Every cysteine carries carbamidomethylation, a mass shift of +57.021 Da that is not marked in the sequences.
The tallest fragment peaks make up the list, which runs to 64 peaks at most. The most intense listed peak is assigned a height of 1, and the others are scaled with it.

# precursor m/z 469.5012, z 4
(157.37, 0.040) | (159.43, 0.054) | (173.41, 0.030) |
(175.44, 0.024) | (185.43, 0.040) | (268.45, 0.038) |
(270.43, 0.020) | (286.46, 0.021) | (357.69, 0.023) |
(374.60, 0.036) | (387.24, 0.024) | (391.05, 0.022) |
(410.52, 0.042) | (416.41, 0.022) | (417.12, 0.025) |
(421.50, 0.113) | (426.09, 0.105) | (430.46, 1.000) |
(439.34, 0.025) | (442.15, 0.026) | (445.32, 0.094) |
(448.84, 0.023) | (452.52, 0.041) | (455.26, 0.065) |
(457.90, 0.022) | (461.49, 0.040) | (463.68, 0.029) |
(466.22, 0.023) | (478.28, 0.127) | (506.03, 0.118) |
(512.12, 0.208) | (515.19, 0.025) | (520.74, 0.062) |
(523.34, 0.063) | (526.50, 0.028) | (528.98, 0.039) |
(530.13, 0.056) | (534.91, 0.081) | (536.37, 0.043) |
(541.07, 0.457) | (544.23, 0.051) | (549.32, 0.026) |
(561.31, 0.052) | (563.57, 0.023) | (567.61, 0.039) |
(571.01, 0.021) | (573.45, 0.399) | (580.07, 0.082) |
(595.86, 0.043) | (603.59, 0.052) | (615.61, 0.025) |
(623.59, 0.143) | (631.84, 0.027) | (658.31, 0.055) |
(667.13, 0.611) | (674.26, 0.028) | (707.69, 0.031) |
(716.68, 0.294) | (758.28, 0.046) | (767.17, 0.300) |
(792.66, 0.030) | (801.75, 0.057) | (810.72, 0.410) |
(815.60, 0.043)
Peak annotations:
y12^2 667.13
y15^3 541.07
y15^2 810.72
y16^3 573.45
y14^2 767.17
y13^2 716.68
y11^2 623.59
y13^3 478.28
b5-H2O 426.09
y12^3 445.32
y10^2 580.07
Peptide call: SAPSTVSSSYKRHLGAAR, secure
Stretches of unproven order: S1-A2, S9-R18

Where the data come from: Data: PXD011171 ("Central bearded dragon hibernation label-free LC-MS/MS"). The sample originates from Pogona vitticeps. The digesting enzyme was trypsin. Acquisition was done on Orbitrap Fusion Lumos. Low-resolution MS/MS; allow 0.5 m/z on fragment masses.